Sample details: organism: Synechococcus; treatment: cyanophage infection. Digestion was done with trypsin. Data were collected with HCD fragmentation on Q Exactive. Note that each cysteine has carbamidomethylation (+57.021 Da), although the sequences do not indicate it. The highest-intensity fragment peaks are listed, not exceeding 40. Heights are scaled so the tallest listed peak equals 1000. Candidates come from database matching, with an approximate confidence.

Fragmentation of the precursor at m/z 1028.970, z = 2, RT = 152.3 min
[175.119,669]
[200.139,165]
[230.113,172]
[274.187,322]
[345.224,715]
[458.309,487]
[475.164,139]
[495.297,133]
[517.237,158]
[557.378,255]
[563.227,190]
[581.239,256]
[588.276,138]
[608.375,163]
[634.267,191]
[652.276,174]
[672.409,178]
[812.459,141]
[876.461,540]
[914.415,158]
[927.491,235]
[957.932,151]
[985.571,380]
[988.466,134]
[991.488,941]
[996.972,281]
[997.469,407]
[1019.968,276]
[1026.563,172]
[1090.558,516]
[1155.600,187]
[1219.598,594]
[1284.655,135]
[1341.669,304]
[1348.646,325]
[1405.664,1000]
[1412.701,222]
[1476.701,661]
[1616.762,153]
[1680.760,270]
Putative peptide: AASFGM(ox)AGEEVDGM(ox)DVLAVR
Confidence in the match: near certain
Chemical formula: C85H137N23O32S2
Explained intensity: 90%
Bonds covered: 16 of 19
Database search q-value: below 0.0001
Measured neutral mass: 2055.925 Da
Order not shown by the fragments: G5-M6, G13-M14
Peak assignments:
[175.119,669] <y1>
[200.139,165] <none>
[230.113,172] <b3>
[274.187,322] <y2>
[345.224,715] <y3>
[458.309,487] <y4>
[475.164,139] <none>
[495.297,133] <none>
[517.237,158] <b6-CH4SO>
[557.378,255] <y5>
[563.227,190] <b6-H2O>
[581.239,256] <b6>
[588.276,138] <b7-CH4SO>
[608.375,163] <none>
[634.267,191] <b7-H2O>
[652.276,174] <b7>
[672.409,178] <y6>
[812.459,141] <y8-CH4SO>
[876.461,540] <y8>
[914.415,158] <y17²⁺>
[927.491,235] <y9-CH4SO>
[957.932,151] <y18²⁺>
[985.571,380] <none>
[988.466,134] <none>
[991.488,941] <y9>
[996.972,281] <precursor-CH4SO²⁺>
[997.469,407] <precursor-CH4SO²⁺ M+1>
[1019.968,276] <precursor-H2O²⁺>
[1026.563,172] <y10-CH4SO>
[1090.558,516] <y10>
[1155.600,187] <y11-CH4SO>
[1219.598,594] <y11>
[1284.655,135] <none>
[1341.669,304] <y13-CH4SO>
[1348.646,325] <y12>
[1405.664,1000] <y13>
[1412.701,222] <y14-CH4SO>
[1476.701,661] <y14>
[1616.762,153] <y16-CH4SO>
[1680.760,270] <y16>